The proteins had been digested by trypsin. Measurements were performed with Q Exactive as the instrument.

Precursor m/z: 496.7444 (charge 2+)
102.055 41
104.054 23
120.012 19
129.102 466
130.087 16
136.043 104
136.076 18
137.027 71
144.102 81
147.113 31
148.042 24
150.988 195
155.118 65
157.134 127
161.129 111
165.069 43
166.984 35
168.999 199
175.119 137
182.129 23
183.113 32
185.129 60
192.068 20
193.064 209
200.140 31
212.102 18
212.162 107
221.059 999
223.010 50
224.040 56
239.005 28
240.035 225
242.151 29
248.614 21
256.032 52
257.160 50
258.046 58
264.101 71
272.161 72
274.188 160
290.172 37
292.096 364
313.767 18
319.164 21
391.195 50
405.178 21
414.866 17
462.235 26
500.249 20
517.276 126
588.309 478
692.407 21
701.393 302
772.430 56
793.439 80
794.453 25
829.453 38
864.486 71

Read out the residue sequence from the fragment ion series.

In neutral form, the 2+ precursor at m/z 496.7444 has a mass of 991.474 Da.

y series, read from the C-terminus, starting from water plus a proton (19.018):
y1 175.119: +156.101 = R
y2 274.188: +99.069 = V
y4 517.276: +243.088 = tentatively D + Q, or E + N, or G + W, order unknown
y5 588.309: +71.033 = A
y6 701.393: +113.084 = L/I
y7 772.430: +71.037 = A
y8 829.453: +57.023 = G
From the last y ion up to MH+: 163.03 = M(+31.99)

b ladder as read from the N-terminus, with a proton (1.007) as the base:
b(n) 221.059: +220.052 = residues not identified by this step
b(n) 292.096: +71.037 = A
b(n) 405.178: +113.082 = L/I

What the steps support is M[Dioxidation]GALA{243.088}VR; they leave the rest open. Each L may be isoleucine.

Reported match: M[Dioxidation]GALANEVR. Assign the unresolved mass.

243.088: NE, 243.086 by calculation
Calculated mass 991.476 Da; observed 991.474 Da.

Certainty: 90%
Assigned peaks: {"175.119": "y1", "274.188": "y2", "517.276": "y4", "588.309": "y5", "701.393": "y6", "772.430": "y7", "829.453": "y8", "221.059": "b2", "292.096": "b3", "405.178": "b4", "257.160": "y2-NH3", "500.249": "y4-NH3", "136.043": "a1", "193.064": "a2", "264.101": "a3", "157.134": "int(AL-CO)", "185.129": "int(AL)", "242.151": "int(GAL)", "102.055": "imm E", "104.054": "imm M"}